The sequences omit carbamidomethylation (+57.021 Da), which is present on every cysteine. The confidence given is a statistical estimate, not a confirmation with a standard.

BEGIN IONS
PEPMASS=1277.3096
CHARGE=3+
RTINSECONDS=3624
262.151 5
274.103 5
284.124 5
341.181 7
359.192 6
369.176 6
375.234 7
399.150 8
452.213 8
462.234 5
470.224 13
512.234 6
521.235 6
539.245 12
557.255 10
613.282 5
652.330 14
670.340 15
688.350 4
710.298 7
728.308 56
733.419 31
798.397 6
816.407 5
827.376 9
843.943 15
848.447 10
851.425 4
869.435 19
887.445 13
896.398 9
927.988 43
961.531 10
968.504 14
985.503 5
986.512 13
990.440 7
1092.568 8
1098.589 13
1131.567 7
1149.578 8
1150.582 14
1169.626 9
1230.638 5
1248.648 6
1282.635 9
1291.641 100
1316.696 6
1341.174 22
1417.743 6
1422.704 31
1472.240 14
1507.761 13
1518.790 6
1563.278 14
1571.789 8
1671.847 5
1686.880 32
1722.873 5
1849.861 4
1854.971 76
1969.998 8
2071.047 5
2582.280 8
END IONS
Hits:
  EGSITSIQAVYVPADDLTDPAPATTFAHLDGTTVLSR [0.99]
PTMs: none; Monoisotopic mass: 3828.9058 Da; Mass error: +0.3 ppm; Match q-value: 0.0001; Source protein: ATP synthase subunit beta (atpD, P26527); Taxon: Synechocystis sp.; Measured neutral mass: 3828.907 Da; Residues whose order the peaks leave open: E1-S3, I4-T5, S6-I7, P13-D16, P20-A21, P22-A23, G31-V34, S36-R37
Fragment matches:
mz,ion
1291.641,y25 2+
1854.971,y18
927.988,y18 2+
1686.880,y16
733.419,y7
1422.704,y27 2+
1341.174,y26 2+
869.435,b9-H2O
843.943,y16 2+
670.340,b7-H2O
1472.240,y28 2+
1563.278,y30-NH3 2+
968.504,b10-H2O
986.512,b10
470.224,b5-H2O
887.445,b9
1098.589,y10
1507.761,y29 2+
557.255,b6-H2O
848.447,y8
961.531,y9
1169.626,y11
1282.635,y25-H2O 2+
1571.789,y30 2+
1149.578,b11
2582.280,y25
1092.568,y21 2+
399.150,internal-PADD
1969.998,y19
341.181,internal-APAT
375.234,y3
1131.567,b11-H2O
1316.696,y12
1248.648,b12
369.176,b4-H2O
1417.743,y13
798.397,b8-H2O
512.234,internal-PADDL
359.192,internal-GSIT
1518.790,y14
2071.047,y20
274.103,b3
1230.638,b12-H2O
1671.847,y32 2+
462.234,internal-QAVY
816.407,b8
985.503,y19 2+
262.151,y2
613.282,internal-PADDLT
284.124,internal-PAD
688.350,b7

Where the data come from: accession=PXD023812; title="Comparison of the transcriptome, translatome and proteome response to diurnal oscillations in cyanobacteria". Organism of origin: Synechocystis sp. PCC 6803 substr. GT-I. Experimental condition: strain: PCC 6803 substrain GT-I; material: cells; medium: BG-11; setting: turbidostat photobioreactor, artificial day-night light regime, 7% CO2. Digested with trypsin. Data were collected with HCD fragmentation on Q Exactive HF.